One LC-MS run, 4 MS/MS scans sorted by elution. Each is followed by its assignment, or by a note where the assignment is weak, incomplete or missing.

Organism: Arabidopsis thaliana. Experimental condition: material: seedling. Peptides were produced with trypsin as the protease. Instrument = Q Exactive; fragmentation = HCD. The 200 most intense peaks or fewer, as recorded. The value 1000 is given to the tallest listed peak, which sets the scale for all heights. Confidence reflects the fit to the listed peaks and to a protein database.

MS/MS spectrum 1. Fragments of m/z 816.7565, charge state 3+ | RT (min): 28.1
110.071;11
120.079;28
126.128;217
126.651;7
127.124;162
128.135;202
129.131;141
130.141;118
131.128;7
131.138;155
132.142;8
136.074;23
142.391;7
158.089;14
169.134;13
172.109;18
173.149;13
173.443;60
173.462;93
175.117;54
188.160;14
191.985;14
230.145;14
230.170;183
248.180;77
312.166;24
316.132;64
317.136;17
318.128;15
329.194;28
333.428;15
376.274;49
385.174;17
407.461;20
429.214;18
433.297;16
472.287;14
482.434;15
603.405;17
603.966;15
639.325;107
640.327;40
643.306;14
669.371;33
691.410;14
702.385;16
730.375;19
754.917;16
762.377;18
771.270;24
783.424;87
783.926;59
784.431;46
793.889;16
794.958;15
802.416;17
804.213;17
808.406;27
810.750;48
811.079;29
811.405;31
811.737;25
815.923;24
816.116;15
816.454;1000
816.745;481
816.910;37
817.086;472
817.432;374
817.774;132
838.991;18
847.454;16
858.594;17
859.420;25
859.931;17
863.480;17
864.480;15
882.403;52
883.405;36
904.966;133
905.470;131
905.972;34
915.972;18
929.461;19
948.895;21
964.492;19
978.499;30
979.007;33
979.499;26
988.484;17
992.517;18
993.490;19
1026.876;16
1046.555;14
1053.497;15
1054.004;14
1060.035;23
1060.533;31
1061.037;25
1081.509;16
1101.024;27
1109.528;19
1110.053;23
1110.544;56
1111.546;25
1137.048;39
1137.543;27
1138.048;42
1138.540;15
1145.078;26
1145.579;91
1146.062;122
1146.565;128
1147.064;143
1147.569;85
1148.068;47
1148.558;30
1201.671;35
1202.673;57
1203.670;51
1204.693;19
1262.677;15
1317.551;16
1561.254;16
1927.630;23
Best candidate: [+229.1629]-LEEESYK[+229.1629]LDQDFYPGR selected as M+1
Reliability: 0.99
Mods: a TMT 6/10/11-plex tag on the N-terminus and a TMT 6/10/11-plex tag on K7 | Calculated monoisotopic mass: 2446.2422 Da | Cleavages seen: 9 of 15 | Residues whose order the peaks leave open: L1-E2, S5-K7, L8-D9, P14-G15
What each peak is: 120.079 (F immonium), 126.128 (tag reporter), 127.124 (tag reporter), 128.135 (tag reporter), 129.131 (tag reporter), 130.141 (tag reporter), 131.138 (tag reporter), 132.142 (tag reporter 13C), 136.074 (Y immonium), 158.089 (y1-NH3), 175.117 (y1), 230.170 (whole tag), 312.166 (y3-NH3), 329.194 (y3), 472.287 (b2), 639.325 (y5), 640.327 (y5 13C), 669.371 (b7^2+), 702.385 (a4), 730.375 (b4), 783.424 (b9^2+), 783.926 (b9^2+ 13C), 784.431 (b9^2+ 13C2), 810.750 (prec-NH3^3+), 811.079 (prec-NH3^3+ 13C), 847.454 (b10^2+), 882.403 (y7), 883.405 (y7 13C), 904.966 (b11^2+), 905.470 (b11^2+ 13C), 905.972 (b11^2+ 13C2), 978.499 (b12^2+), 979.007 (b12^2+ 13C), 988.484 (y14^2+), 1060.035 (b13^2+), 1060.533 (b13^2+ 13C), 1061.037 (b13^2+ 13C2)

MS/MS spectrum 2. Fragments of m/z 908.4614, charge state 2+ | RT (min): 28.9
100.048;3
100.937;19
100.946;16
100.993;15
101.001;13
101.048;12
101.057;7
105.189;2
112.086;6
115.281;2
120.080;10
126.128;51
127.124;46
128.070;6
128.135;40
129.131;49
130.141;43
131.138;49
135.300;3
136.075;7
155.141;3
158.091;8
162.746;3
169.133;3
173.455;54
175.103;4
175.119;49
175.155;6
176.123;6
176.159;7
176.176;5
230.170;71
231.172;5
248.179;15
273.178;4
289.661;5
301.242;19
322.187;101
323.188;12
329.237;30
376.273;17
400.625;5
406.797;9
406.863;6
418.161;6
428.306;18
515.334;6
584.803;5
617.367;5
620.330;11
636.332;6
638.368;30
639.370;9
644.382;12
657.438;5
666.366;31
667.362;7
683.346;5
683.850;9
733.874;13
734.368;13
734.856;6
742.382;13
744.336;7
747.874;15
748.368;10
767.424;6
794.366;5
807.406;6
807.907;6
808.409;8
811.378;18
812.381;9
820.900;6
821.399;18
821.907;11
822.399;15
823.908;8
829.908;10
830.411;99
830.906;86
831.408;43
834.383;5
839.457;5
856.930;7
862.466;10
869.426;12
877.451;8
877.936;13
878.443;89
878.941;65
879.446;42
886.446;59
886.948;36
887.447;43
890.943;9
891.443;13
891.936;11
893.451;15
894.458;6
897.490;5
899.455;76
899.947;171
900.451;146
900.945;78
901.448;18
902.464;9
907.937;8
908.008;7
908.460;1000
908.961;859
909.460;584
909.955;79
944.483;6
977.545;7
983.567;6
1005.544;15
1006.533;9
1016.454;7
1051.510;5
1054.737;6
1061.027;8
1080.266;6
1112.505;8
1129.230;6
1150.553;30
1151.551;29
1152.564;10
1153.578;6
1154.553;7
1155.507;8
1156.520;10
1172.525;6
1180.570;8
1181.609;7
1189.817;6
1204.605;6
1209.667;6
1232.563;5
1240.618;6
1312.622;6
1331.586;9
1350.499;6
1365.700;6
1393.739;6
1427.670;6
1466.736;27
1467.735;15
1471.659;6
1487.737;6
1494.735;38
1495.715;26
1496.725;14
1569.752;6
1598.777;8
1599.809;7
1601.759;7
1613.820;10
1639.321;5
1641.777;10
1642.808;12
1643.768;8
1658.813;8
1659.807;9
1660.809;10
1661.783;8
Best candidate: [+229.1629]-VVSEPIEMTQEFR + a sodium ion in place of a proton (+21.982 Da) (site open)
Reliability: 0.90
What each peak is: 112.086 (R-NH3 immonium), 120.080 (F immonium), 126.128 (tag reporter), 127.124 (tag reporter), 128.135 (tag reporter), 129.131 (tag reporter), 130.141 (tag reporter), 131.138 (tag reporter), 158.091 (y1-NH3), 175.119 (y1), 176.123 (y1 13C), 230.170 (whole tag), 231.172 (whole tag 13C), 301.242 (a1), 322.187 (y2), 323.188 (y2 13C), 329.237 (b1), 428.306 (b2), 515.334 (b3), 638.368 (a4), 639.370 (a4 13C), 666.366 (b4), 744.336 (y12^2+), 811.378 (y6), 812.381 (y6 13C), 899.455 (prec-H2O^2+), 899.947 (prec-NH3^2+), 900.451 (prec-NH3^2+ 13C), 908.460 (prec^2+), 908.961 (prec^2+ 13C), 909.460 (prec^2+ 13C2), 909.955 (prec^2+ 13C3), 977.545 (a7), 1005.544 (b7), 1150.553 (y9), 1151.551 (y9 13C), 1152.564 (y9 13C2), 1365.700 (b10), 1466.736 (a11), 1467.735 (a11 13C), 1494.735 (b11), 1641.777 (b12)

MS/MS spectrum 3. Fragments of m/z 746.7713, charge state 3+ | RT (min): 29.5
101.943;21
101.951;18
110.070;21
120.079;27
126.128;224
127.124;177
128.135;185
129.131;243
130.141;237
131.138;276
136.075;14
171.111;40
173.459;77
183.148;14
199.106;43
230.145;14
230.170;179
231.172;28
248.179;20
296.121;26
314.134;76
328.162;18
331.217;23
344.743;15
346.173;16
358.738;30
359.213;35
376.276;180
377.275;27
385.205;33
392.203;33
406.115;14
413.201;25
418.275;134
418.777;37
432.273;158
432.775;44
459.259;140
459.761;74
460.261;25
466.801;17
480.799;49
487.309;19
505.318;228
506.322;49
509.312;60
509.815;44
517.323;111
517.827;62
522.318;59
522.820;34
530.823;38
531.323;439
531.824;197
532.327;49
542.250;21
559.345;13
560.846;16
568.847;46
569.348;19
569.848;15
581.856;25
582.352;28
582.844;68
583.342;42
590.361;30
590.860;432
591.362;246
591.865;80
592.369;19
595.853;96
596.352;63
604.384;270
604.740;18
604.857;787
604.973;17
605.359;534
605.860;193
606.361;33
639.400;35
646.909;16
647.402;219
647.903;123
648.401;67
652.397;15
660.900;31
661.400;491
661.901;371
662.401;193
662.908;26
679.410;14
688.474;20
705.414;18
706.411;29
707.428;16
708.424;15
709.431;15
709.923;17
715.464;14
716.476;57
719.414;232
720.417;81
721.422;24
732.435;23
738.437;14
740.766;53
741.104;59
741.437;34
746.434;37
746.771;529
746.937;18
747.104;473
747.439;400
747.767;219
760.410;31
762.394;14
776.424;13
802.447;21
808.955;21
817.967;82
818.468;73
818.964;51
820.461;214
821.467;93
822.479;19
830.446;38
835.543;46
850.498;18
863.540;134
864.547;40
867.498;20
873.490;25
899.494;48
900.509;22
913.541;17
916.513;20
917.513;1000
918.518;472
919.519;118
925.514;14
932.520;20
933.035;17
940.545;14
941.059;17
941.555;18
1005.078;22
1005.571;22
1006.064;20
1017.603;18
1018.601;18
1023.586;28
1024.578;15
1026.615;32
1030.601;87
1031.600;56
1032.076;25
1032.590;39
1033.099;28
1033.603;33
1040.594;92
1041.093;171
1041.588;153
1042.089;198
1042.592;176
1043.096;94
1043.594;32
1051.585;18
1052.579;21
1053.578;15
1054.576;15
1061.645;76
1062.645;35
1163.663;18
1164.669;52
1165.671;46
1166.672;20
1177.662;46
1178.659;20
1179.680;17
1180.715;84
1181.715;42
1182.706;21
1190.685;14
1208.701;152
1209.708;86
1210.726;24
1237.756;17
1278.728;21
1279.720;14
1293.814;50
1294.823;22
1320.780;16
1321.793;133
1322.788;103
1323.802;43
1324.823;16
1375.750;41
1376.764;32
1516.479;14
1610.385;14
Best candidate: [+229.1629]-EK[+229.1629]FPTFLPTDVEK[+229.1629]
Reliability: 0.99
Mods: a TMT 6/10/11-plex tag on the N-terminus, a TMT 6/10/11-plex tag on K2 and a TMT 6/10/11-plex tag on K13 | Calculated monoisotopic mass: 2237.2916 Da | Error: +0.2 ppm | Cleavages seen: 12 of 12 | Residues whose order the peaks leave open: none
What each peak is: 120.079 (F immonium), 126.128 (tag reporter), 127.124 (tag reporter), 128.135 (tag reporter), 129.131 (tag reporter), 130.141 (tag reporter), 131.138 (tag reporter), 171.111 (int(PT-CO)), 199.106 (int(PT)), 230.170 (whole tag), 231.172 (whole tag 13C), 296.121 (int(PTD-H2O)), 314.134 (int(PTD)), 331.217 (a1), 358.738 (b2^2+), 359.213 (b1), 376.276 (y1), 413.201 (int(PTDV)), 432.273 (b3^2+), 432.775 (b3^2+ 13C), 459.259 (y6^2+), 459.761 (y6^2+ 13C), 460.261 (y6^2+ 13C2), 480.799 (b4^2+), 487.309 (y2-H2O), 505.318 (y2), 506.322 (y2 13C), 522.318 (b5-H2O^2+), 522.820 (b5-H2O^2+ 13C), 531.323 (b5^2+), 531.824 (b5^2+ 13C), 532.327 (b5^2+ 13C2), 595.853 (b6-H2O^2+), 596.352 (b6-H2O^2+ 13C), 604.384 (y3), 604.857 (b6^2+), 605.359 (b6^2+ 13C), 605.860 (b6^2+ 13C2), 606.361 (b6^2+ 13C3), 652.397 (b7-H2O^2+), 661.400 (b7^2+), 661.901 (b7^2+ 13C), 662.401 (b7^2+ 13C2), 662.908 (b7^2+ 13C3), 688.474 (a2), 709.923 (b8^2+), 716.476 (b2), 719.414 (y4), 720.417 (y4 13C), 721.422 (y4 13C2), 740.766 (prec-H2O^3+), 741.104 (prec-H2O^3+ 13C), 741.437 (prec-H2O^3+ 13C2), 746.771 (prec^3+), 747.104 (prec^3+ 13C), 747.439 (prec^3+ 13C2), 747.767 (prec^3+ 13C3), 802.447 (y5-H2O), 808.955 (b10-H2O^2+), 817.967 (b10^2+), 818.468 (b10^2+ 13C), 818.964 (b10^2+ 13C2), 820.461 (y5), 821.467 (y5 13C), 835.543 (a3), 863.540 (b3), 864.547 (b3 13C), 867.498 (b11^2+), 917.513 (y6), 918.518 (y6 13C), 919.519 (y6 13C2), 940.545 (y12^2+), 1030.601 (y7), 1031.600 (y7 13C), 1061.645 (b5), 1062.645 (b5 13C), 1177.662 (y8), 1178.659 (y8 13C), 1180.715 (a6), 1181.715 (a6 13C), 1208.701 (b6), 1209.708 (b6 13C), 1321.793 (b7), 1322.788 (b7 13C), 1323.802 (b7 13C2)

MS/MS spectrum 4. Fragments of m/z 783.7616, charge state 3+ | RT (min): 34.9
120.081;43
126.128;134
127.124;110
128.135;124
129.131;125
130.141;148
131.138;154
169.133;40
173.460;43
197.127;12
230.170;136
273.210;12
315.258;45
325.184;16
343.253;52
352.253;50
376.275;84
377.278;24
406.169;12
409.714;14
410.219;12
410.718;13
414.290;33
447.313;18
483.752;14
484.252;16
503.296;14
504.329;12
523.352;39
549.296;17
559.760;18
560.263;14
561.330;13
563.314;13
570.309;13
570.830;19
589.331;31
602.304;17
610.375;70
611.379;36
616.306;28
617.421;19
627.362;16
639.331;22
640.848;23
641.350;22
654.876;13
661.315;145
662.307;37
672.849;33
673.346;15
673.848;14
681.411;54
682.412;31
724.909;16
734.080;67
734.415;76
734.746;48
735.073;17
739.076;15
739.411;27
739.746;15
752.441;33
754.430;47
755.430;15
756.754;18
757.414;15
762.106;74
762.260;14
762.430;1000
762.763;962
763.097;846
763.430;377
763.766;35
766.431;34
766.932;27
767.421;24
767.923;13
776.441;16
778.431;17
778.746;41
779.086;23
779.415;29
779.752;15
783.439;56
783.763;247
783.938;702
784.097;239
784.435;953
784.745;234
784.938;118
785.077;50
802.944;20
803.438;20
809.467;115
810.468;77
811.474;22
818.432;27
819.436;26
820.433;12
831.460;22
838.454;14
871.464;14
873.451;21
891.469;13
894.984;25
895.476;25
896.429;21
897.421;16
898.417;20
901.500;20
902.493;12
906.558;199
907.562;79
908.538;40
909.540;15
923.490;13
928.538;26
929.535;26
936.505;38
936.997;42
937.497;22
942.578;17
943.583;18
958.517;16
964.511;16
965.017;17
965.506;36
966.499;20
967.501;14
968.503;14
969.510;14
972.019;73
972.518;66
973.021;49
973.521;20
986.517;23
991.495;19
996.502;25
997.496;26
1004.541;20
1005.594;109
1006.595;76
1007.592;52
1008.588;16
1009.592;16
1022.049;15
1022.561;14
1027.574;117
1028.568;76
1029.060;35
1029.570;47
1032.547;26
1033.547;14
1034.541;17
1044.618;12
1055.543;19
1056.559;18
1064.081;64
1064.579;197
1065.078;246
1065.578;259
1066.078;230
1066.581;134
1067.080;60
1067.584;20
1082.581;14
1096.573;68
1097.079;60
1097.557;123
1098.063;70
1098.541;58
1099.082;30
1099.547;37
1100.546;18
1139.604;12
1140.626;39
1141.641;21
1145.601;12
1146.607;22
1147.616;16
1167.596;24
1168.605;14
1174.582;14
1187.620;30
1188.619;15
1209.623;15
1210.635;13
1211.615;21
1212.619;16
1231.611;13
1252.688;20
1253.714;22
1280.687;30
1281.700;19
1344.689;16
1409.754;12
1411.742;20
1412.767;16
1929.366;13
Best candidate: unknown